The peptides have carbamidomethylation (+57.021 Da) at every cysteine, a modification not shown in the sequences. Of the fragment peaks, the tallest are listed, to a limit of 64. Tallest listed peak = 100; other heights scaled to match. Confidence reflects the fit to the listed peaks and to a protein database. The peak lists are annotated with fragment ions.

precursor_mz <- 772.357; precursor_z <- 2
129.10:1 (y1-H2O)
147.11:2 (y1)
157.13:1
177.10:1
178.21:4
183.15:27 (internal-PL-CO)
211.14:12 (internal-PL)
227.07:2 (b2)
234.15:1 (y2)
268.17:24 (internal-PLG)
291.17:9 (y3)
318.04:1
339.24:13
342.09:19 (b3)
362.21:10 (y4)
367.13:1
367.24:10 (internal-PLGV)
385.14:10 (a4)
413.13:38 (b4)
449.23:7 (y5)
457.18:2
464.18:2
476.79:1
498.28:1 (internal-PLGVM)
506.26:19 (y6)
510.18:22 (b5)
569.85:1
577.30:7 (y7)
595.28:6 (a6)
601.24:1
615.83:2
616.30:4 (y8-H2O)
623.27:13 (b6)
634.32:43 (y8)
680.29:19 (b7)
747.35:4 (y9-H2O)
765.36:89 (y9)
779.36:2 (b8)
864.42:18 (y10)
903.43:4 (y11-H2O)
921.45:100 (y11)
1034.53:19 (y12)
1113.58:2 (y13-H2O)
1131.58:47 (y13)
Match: (-17.03)-QDDAPLGVMGAGSAGSK
ID confidence: confident
PTMs: cyclisation to pyroglutamate on the N-terminus; Molecular formula: C63H102N18O25S; Monoisotopic mass: 1542.6984 Da; Share of listed intensity explained: 95%; Bonds covered: 15 of 16; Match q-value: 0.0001; Protein match: Ataxin-2-like protein (LOC113495904, A0A7E5VQT9); Residues: 335-351; Taxon: Trichoplusia ni; Measured neutral mass: 1542.699 Da; Residues whose order the peaks leave open: Q1-D2

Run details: The study covers Spodoptera frugiperda and Trichoplusia ni. Conditions of this sample: strain: High Five; material: cells; extract: tryptic peptides, high pH reversed-phase prefractionated; method: MaxQuant Andromeda peak list, HCD FTMS. Digest: trypsin. Where isotope peaks gave a fragment's charge, it was converted to its singly charged m/z.